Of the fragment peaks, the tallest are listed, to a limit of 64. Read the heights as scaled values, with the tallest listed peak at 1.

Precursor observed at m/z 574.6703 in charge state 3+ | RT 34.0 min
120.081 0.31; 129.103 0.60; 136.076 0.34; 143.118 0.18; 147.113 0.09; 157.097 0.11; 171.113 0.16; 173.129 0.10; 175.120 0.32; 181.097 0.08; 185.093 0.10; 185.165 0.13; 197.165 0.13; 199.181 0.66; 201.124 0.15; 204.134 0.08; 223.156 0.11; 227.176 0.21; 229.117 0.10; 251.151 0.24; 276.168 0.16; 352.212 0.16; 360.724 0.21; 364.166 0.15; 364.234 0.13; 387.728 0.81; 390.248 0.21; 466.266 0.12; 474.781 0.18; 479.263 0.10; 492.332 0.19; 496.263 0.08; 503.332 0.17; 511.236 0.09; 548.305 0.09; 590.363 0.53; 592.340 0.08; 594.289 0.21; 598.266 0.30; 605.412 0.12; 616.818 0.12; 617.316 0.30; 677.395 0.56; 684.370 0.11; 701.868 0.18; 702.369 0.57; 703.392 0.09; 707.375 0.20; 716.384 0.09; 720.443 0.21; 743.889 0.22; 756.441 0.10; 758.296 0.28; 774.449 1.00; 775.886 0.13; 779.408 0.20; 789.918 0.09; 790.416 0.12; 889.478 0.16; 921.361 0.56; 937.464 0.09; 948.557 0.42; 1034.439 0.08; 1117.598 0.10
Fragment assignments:
175.12  y1
390.25  y3
503.33  y4
590.36  y5
677.40  y6
774.45  y7
387.73  y7 2+
889.48  y8
1117.60  y10
684.37  y12 2+
492.33  b4
605.41  b5
720.44  b6
360.72  b6 2+
948.56  b8
474.78  b8 2+
756.44  y7-H2O
352.21  b6-NH3 2+
466.27  b8-NH3 2+
157.10  PS-CO internal
173.13  SI-CO internal
185.09  PS internal
199.18  II-CO internal
201.12  SI internal
223.16  IH-CO internal
227.18  II internal
229.12  ID internal
251.15  IH internal
364.23  IIH internal
479.26  IHID internal
Peptide matches:
  KIIHIDIDPSSISKR: firm, 99%
Modified residues: none
Calculated monoisotopic mass: 1720.9836 Da
Mass error: +3.2 ppm
Share of listed intensity explained: 54%
Residues the ladder does not order: K1-I3, S13-K14

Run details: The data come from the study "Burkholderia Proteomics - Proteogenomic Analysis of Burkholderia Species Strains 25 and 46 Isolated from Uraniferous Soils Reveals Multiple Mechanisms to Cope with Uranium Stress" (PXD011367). Species sampled: Burkholderia sp. H5.7(2011). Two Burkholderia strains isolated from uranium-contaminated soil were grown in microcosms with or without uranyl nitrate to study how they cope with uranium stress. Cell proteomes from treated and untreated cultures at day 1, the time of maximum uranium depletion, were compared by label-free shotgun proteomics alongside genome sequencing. Conditions of this sample: strain: SRS-46; genome: SAMN08567954; material: cells; treatment: untreated (no uranium); dose: 0 µM uranium; time: 1 day; medium: 4 M medium with 0.04% yeast extract. Proteolytic enzyme: trypsin. The instrument used was Q Exactive.